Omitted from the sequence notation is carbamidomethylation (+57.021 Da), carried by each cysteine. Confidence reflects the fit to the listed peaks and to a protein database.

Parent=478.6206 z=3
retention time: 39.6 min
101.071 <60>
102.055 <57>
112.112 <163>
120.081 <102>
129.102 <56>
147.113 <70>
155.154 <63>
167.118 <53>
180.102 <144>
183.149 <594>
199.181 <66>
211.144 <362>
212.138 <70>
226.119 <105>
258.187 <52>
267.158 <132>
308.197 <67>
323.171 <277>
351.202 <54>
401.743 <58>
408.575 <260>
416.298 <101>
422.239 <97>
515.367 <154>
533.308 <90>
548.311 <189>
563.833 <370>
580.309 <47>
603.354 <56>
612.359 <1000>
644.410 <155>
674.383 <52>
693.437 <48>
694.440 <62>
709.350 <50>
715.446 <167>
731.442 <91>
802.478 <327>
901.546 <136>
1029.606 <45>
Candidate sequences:
  (+26)-LAPPQVSAEVLRK: 85%
Theoretical neutral mass: 1432.8402 Da | Share of listed intensity explained: 81% | Cleavages seen: 10 of 12 | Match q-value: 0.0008 | Protein match: Chaperone protein DnaK (dnaK, Q0K757) | Location: 110-122 | Protein's organism: Cupriavidus necator | Measured neutral mass: 1432.840 Da | Order taken from the database: L1-A2, L11-R12
Ion assignments:
| m/z | ion |
|---|---|
| 612.359 | y11^2 |
| 183.149 | a2 |
| 563.833 | y10^2 |
| 211.144 | b2 |
| 802.478 | y7 |
| 323.171 | internal PPQ |
| 408.575 | y11^3 |
| 715.446 | y6 |
| 112.112 | a1 |
| 644.410 | y5 |
| 515.367 | y4 |
| 901.546 | y8 |
| 226.119 | internal PQ |
| 416.298 | y3 |
| 422.239 | internal PPQV |
| 533.308 | b5 |
| 147.113 | y1 |
| 308.197 | b3 |
| 101.071 | imm(Q) |
| 401.743 | y7^2 |
| 102.055 | imm(E) |
| 603.354 | y11-H2O^2 |
| 129.102 | y1-H2O |
| 258.187 | y4^2 |
| 580.309 | internal PPQVSA |
| 1029.606 | y9 |

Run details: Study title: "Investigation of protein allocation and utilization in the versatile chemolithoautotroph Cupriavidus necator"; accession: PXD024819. Sample from Cupriavidus necator H16. Conditions of this sample: strain: H16 (DSM 428); genome: GCA_000009285.2; material: whole cells; setting: chemostat steady state; medium: minimal medium, ammonium limitation (fructose carbon source); dilution rate: 0.25 per hour. For digestion, trypsin was used. Fragmentation was carried out by HCD, with Q Exactive HF as the instrument.